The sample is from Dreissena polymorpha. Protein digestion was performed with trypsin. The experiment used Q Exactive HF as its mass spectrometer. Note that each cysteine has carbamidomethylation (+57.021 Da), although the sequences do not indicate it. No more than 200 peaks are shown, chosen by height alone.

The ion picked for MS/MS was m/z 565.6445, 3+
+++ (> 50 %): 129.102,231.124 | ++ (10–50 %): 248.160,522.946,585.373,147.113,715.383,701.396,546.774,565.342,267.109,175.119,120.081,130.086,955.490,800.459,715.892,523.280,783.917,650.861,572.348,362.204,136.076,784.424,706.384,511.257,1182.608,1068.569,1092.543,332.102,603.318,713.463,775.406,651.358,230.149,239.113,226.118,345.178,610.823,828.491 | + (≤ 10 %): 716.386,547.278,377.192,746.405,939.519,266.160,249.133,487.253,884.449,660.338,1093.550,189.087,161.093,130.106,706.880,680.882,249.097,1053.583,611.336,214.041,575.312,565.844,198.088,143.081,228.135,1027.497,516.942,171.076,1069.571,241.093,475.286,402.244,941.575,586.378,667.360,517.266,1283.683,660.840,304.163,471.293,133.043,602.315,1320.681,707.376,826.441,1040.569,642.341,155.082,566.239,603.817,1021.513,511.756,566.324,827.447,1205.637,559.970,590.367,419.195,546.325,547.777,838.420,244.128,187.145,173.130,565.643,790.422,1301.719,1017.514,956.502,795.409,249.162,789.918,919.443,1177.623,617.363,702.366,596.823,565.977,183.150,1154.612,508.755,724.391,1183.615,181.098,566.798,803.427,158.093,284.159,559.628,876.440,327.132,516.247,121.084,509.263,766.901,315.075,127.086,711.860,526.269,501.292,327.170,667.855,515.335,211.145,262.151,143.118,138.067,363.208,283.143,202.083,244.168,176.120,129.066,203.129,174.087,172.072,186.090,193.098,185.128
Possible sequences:
1. KHEGLERDLAALNTK: secure, 99%
Mods: none
Elemental formula: C72H123N23O24
Share of listed intensity explained: 37%
Bond coverage: 10 of 14
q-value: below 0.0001
Residues the ladder does not order: G4-E6, R7-L9
Peaks accounted for:
129.102  y1-18
248.160  y2
522.946  y14^3
147.113  y1
715.383  y13^2
130.086  y1-17
523.280  y14^3 M+1
783.917  y14^2
650.861  y12^2
362.204  y3
784.424  y14^2 M+1
706.384  y13-18^2
775.406  y14-17^2
651.358  y12^2 M+1
230.149  y2-18
345.178  y3-17
610.823  b11^2
377.192  b3-18
266.160  b2
249.133  b2-17
130.106  y1-18 M+1
706.880  y13-18^2 M+1
575.312  b10^2
475.286  y4
667.360  b12^2
1283.683  y12-17
602.315  b11-17^2
707.376  y13-18^2 M+2
559.970  precursor-17^3
546.325  y5
565.643  precursor^3
249.162  y2 M+1
617.363  y6
565.977  precursor^3 M+1
724.391  b13^2
501.292  y9^2
363.208  y3 M+1